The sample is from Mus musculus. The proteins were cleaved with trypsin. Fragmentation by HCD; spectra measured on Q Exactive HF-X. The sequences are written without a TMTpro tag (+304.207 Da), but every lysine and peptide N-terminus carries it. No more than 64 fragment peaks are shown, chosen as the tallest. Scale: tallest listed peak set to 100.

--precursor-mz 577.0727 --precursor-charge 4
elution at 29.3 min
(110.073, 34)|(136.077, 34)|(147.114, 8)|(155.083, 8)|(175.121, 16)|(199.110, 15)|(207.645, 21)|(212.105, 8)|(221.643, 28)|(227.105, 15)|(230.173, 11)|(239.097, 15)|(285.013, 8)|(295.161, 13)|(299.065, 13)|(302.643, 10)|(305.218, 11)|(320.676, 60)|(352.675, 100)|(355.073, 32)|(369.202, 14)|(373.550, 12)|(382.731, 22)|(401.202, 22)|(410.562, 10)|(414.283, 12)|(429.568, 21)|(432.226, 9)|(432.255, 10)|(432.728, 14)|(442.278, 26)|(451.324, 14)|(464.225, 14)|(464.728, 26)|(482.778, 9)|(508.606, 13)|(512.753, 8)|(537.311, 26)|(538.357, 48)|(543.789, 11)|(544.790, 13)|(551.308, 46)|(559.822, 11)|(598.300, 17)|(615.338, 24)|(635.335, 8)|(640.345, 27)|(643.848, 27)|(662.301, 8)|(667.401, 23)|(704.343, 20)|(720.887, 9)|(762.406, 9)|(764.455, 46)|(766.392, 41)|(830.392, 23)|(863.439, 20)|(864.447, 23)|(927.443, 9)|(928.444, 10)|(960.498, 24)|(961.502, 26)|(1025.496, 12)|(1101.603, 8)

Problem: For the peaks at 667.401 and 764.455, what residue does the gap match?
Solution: Gap 97.054: proline (P), residue mass 97.053.

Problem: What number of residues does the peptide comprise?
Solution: 16 residues long.

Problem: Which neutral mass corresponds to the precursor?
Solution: The calculation (m/z − 1.00728) × 4 returns 2304.262 Da.

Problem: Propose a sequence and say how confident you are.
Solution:
1. RVSSETHQGPGTPESK: near certain, 99%

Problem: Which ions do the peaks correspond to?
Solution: y2 = 538.357, y4 = 764.455, b7^2+ = 551.308, H immonium = 110.073, b9^2+ = 643.848, b8^2+ = 615.338, y3 = 667.401, y4^2+ = 382.731, b9^3+ = 429.568, y1 = 451.324, intact tag = 305.218, b5^2+ = 432.255, b8^3+ = 410.562, b11^2+ = 720.887, b6^2+ = 482.778, b12-18^2+ = 762.406, b7 = 1101.603, b9-17^2+ = 635.335, internal GPG = 212.105

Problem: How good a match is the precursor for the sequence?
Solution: The calculated m/z equals 577.0653; accordingly, the error equals +12.9 ppm.

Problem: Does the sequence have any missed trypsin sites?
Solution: 1 skipped, after R1.

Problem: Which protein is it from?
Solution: Nuclear mitotic apparatus protein 1 (Numa1, E9Q7G0), residues 1971 to 1986.